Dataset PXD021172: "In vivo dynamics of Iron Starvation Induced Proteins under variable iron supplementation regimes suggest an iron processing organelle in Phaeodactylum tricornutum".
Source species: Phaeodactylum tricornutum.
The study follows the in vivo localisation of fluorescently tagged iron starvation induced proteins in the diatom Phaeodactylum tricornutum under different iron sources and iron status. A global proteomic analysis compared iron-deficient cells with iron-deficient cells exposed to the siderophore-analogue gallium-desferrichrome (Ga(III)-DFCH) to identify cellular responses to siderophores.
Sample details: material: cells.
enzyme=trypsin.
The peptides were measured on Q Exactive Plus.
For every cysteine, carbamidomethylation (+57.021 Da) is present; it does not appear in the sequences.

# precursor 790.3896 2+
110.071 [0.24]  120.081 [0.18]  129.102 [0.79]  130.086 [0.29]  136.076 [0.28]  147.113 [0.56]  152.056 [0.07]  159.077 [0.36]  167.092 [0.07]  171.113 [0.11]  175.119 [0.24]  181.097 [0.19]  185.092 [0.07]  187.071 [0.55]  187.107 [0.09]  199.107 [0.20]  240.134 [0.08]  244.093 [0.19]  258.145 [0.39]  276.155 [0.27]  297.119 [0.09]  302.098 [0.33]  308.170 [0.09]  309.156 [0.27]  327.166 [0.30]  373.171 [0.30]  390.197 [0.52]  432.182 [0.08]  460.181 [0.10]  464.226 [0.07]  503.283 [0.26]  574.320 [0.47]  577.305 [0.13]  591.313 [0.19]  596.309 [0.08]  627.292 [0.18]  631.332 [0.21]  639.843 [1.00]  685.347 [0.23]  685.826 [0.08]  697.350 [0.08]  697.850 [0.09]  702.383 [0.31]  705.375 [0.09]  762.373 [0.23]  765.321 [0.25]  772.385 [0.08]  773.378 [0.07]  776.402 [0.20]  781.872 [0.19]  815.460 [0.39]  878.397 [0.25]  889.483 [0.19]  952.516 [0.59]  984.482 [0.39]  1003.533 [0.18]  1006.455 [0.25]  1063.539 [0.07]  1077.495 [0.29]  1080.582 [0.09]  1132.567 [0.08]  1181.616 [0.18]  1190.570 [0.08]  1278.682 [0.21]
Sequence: DADPTQHLQALNEK, probability 99%
Modifications: none
Molecular formula: C66H106N20O25
Precursor error: +0.5 ppm
Share of listed intensity explained: 78%
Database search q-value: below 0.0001
From protein: Uncharacterized protein (PHATRDRAFT_38124, B7G505)
Residues: 226-239
Taxon: Phaeodactylum tricornutum
Peak assignments:
y1 +K	147.113
y2 +E	276.155
y3 +N	390.197
y4 +L	503.283
y5 +A	574.320
y6 +Q	702.383
y7 +L	815.460
y8 +H	952.516
y9 +Q	1080.582
y10 +T	1181.616
y10(2+)	591.313
y11 +P	1278.682
y11(2+)	639.843
y12(2+) +D	697.350
b2 +DA	187.071
b3 +D	302.098
b7	765.321
b8 +L	878.397
b9 +Q	1006.455
b10 +A	1077.495
b11 +L	1190.570
y1-H2O	129.102
y1-NH3	130.086
y2-H2O	258.145
y3-NH3	373.171
y6-NH3	685.347
y9-NH3	1063.539
y11-NH3(2+)	631.332
a2	159.077
parent-NH3(2+)	781.872
int(PT-CO)	171.113
int(PT-H2O)	181.097
int(PT)	199.107
int(NE)	244.093
int(PTQ-H2O)	309.156
int(PTQ)	327.166
int(PTQH)	464.226
int(PTQHL)	577.305
imm(H)	110.071
y12(2+) 13C	697.850